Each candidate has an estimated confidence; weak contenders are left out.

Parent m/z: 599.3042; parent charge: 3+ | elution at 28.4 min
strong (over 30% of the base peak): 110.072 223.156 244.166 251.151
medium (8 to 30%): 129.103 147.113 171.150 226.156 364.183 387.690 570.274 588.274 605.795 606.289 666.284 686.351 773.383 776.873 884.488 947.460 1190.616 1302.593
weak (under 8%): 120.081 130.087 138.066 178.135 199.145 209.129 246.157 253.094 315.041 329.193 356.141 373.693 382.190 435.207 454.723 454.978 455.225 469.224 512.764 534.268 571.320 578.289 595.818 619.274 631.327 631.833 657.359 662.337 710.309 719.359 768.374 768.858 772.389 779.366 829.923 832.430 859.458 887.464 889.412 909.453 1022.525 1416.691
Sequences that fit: {"HIMSHPALHDALNDPK": "near certain, 99%"}
Elemental formula: C78H122N24O23S; Monoisotopic mass: 1794.8835 Da; Precursor error: +4.0 ppm; Share of listed intensity explained: 72%; Backbone bonds with an ion: 14 of 15; Protein match: tRNA:m(4)X modification enzyme TRM13 homolog (TRMT13, Q9NUP7); Protein positions: 140-155; Protein's organism: Homo sapiens; Measured neutral mass: 1794.891 Da; Order not fixed by the main ion series: P6-A7
Fragment matches: 110.072 -> imm(H), 129.103 -> y1-H2O, 130.087 -> y1-NH3, 147.113 -> y1, 223.156 -> a2, 226.156 -> y2-H2O, 244.166 -> y2, 251.151 -> b2, 253.094 -> internal HD, 356.141 -> internal MSH, 364.183 -> b3-H2O, 382.190 -> b3, 387.690 -> b7^2+, 455.225 -> y8^2+, 469.224 -> b4, 512.764 -> b9^2+, 534.268 -> internal PALHD, 570.274 -> b10^2+, 578.289 -> a5, 588.274 -> b5-H2O, 595.818 -> y11^2+, 605.795 -> b11^2+, 606.289 -> b5, 657.359 -> y6, 662.337 -> b12^2+, 719.359 -> b13^2+, 772.389 -> y7, 773.383 -> y14^2+, 776.873 -> b14^2+, 829.923 -> y15^2+, 859.458 -> a8, 887.464 -> b8, 909.453 -> y8, 1022.525 -> y9, 1190.616 -> y11

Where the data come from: This one is from Homo sapiens. Fragmentation method: HCD.